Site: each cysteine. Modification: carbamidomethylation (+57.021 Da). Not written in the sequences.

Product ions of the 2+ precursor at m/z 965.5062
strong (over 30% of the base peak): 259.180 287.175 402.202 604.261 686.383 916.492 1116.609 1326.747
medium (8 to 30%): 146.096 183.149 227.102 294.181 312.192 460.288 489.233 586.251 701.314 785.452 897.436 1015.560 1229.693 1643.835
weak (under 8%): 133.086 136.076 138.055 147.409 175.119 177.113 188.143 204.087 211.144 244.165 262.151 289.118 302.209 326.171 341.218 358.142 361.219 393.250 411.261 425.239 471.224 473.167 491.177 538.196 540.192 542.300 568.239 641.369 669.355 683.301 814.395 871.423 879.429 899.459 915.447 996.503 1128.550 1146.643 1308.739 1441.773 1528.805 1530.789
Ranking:
1. [Delta:H(2)C(2)]-LFDSDPITVMVPEVVSR [90%]
PTMs: an acetaldehyde adduct on the N-terminus | Calculated monoisotopic mass: 1928.9918 Da | Mass error: +3.2 ppm | Matched intensity: 88% | Cleavages seen: 14 of 16 | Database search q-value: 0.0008 | Order not fixed by the main ion series: L1-F2, P12-E13
Assignments: 175.119: y1 | 183.149: int PI-CO | 211.144: int PI | 227.102: int PE | 259.180: a2 | 262.151: y2 | 287.175: b2 | 294.181: int PIT-H2O | 312.192: int PIT | 326.171: int DPI | 361.219: y3 | 402.202: b3 | 411.261: int PITV | 425.239: int VPEV | 460.288: y4 | 471.224: b4-H2O | 489.233: b4 | 542.300: int PITVM | 586.251: b5-H2O | 604.261: b5 | 641.369: int PITVMV | 669.355: y6-NH3 | 683.301: b6-H2O | 686.383: y6 | 701.314: b6 | 785.452: y7 | 814.395: b7 | 897.436: b8-H2O | 899.459: y8-NH3 | 915.447: b8 | 916.492: y8 | 996.503: b9-H2O | 1015.560: y9 | 1116.609: y10 | 1229.693: y11 | 1308.739: y12-H2O | 1326.747: y12 | 1441.773: y13 | 1528.805: y14 | 1643.835: y15

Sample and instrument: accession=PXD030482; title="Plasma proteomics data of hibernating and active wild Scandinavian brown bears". Organism(s): Ursus arctos arctos. Recorded for this sample: material: blood plasma (EDTA); extract: 50K MWCO filter permeate. Proteins were cut into peptides with trypsin. Acquisition: HCD on Q Exactive HF.